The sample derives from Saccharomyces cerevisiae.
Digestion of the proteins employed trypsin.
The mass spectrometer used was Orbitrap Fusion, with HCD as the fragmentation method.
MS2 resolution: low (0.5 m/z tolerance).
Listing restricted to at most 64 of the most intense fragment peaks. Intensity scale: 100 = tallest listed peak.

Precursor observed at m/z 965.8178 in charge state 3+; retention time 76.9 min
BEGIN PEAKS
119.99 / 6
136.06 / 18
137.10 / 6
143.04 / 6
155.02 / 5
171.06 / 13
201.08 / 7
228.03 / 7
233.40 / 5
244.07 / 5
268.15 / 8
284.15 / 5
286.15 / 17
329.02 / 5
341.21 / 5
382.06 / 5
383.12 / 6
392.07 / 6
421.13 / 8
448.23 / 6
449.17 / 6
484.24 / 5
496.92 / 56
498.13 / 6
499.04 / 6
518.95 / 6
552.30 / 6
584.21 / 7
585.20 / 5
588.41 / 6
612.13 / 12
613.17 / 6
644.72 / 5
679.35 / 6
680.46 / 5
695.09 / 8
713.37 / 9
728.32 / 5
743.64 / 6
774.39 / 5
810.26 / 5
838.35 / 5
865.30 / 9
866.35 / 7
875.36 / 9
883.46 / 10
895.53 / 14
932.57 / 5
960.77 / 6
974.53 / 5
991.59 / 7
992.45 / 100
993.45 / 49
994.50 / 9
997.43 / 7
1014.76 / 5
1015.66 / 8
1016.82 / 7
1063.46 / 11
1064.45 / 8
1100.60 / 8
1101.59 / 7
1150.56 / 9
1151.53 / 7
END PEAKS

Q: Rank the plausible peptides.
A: {"GLDYYTGLIYEVVTSASAPPENASELK[+8.0142]": "near certain, 99%"}

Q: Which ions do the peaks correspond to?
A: y1 +K[+8.0142] 155.02, y2 +L 268.15, y4 +SE 484.24, y8 895.53, y8^2+ 448.23, y9 +P 992.45, y9^2+ 496.92, y11 +SA 1150.56, b2 +GL 171.06, b3 +D 286.15, b4 +Y 449.17, b5 +Y 612.13, b6 +T 713.37, b8 +GL 883.46, y9-H2O 974.53, b8-H2O 865.30, a2 143.04, a4 421.13, a5 584.21, y10 or y20^2+ 1063.46, imm. Y 136.06, b5 isotope 613.17, y9 isotope 993.45, y11 isotope 1151.53

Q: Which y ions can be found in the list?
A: y1, y2, y4, y8, y9 and y11.

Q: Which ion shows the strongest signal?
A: m/z 992.45 is due to y9, that is, the last 9 residues (PPENASELK), charge 1+.

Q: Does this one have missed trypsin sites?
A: Count: 0.